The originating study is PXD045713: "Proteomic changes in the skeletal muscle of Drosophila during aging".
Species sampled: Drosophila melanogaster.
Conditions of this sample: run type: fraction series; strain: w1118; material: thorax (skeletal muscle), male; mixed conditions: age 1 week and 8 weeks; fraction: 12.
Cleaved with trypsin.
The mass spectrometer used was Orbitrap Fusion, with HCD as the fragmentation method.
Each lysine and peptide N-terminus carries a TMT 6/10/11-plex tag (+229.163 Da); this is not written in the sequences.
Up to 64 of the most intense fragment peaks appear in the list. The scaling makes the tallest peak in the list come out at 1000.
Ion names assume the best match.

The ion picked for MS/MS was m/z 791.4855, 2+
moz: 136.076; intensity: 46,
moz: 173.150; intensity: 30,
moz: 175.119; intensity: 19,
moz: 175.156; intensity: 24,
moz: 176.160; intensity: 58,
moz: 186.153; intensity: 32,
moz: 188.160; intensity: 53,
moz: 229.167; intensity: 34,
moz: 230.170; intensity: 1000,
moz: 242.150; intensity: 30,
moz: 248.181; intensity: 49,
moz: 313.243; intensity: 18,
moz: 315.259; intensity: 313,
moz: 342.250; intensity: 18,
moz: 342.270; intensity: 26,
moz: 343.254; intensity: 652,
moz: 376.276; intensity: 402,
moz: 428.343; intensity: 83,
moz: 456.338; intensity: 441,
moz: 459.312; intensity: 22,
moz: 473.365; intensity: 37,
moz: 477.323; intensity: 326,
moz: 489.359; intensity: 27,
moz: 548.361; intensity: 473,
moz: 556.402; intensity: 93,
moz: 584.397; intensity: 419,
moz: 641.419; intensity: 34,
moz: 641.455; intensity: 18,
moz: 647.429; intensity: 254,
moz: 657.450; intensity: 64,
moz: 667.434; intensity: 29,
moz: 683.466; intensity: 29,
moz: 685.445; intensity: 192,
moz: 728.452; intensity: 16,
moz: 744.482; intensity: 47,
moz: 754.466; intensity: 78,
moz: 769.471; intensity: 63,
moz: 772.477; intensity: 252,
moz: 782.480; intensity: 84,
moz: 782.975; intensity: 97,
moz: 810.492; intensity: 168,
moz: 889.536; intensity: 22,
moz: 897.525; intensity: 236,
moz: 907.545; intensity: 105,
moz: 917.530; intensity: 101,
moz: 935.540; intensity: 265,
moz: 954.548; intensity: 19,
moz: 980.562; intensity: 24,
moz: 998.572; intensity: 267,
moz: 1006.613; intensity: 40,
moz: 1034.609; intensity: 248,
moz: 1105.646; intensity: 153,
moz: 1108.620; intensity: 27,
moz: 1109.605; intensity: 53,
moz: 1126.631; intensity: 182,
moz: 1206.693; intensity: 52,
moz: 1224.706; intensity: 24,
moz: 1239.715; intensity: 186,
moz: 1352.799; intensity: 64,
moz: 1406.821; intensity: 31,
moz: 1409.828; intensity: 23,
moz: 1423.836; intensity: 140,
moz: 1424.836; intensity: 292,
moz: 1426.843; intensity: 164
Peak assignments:
376.276 y1
477.323 y2
548.361 y3
647.429 y4
810.492 y5
897.525 y6
998.572 y7
1126.631 y8
1239.715 y9
343.254 b1
456.338 b2
584.397 b3
685.445 b4
772.477 b5
935.540 b6
1034.609 b7
1105.646 b8
1206.693 b9
459.312 y2-H2O
980.562 y7-H2O
1108.620 y8-H2O
1109.605 y8-NH3
667.434 b4-H2O
754.466 b5-H2O
917.530 b6-H2O
315.259 a1
428.343 a2
556.402 a3
657.450 a4
744.482 a5
907.545 a6
1006.613 a7
782.480 precursor-H2O++
782.975 precursor-NH3++
242.150 internal-LQ
136.076 Imm-Y
230.170 intact tag
Top hit: LLQTSYVATK (high, 99%)
Modified residues: only the fixed ones
Theoretical neutral mass: 1580.9543 Da
Precursor mass error: +1.3 ppm
Explained intensity: 85%
Bonds covered: 9 of 9
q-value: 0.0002
Observed mass: 1580.956 Da
Order not fixed by the main ion series: none